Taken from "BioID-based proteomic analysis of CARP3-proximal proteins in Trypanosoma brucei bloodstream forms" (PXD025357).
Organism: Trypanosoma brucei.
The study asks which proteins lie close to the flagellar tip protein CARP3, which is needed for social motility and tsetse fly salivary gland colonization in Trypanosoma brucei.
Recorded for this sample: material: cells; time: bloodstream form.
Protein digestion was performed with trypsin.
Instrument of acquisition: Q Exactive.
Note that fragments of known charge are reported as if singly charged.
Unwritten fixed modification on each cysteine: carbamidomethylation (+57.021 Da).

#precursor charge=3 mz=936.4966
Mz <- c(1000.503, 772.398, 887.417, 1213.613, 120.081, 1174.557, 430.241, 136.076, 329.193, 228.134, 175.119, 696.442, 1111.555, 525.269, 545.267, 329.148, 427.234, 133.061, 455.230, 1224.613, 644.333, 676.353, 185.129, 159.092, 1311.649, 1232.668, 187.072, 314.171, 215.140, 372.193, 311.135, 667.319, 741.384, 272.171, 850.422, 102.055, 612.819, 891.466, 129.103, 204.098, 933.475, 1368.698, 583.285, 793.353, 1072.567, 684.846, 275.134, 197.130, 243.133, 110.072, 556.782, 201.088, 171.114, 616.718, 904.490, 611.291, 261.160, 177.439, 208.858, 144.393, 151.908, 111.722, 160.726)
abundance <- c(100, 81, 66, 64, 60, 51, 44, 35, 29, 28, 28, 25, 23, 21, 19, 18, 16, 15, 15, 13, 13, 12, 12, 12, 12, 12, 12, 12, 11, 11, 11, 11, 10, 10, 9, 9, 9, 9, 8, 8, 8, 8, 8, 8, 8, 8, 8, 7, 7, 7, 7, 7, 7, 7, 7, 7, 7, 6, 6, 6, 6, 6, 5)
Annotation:
m/z 175.119: y1 +R
m/z 329.193: y3 +PG
m/z 430.241: y4 +T
m/z 545.267: y5 +D
m/z 644.333: y6 +V
m/z 772.398: y8 +GA
m/z 887.417: y9 +D
m/z 1000.503: y10 +L
m/z 1213.613: y12 +NV
m/z 1111.555: b9
m/z 1224.613: b10 +L
m/z 612.819: b10++
m/z 1311.649: b11 +S
m/z 1368.698: b12 +G
m/z 684.846: b12++
m/z 741.384: b13++ +L
m/z 904.490: b16++ +LNV
m/z 272.171: a2
m/z 171.114: internal GL
m/z 215.140: internal EL-CO
m/z 228.134: internal LN
m/z 243.133: internal EL
m/z 102.055: imm(E)
m/z 159.092: imm(W)
Top candidate: WLRPSDELNLSGLLNVLDGAVDTPGR - very high
Modifications: none; Error: +2.4 ppm; Backbone bonds with an ion: 14 of 25; Protein match: AAA+ ATPase domain-containing protein (Tb07.13M20.500, Q57YA5); Neutral mass: 2806.468 Da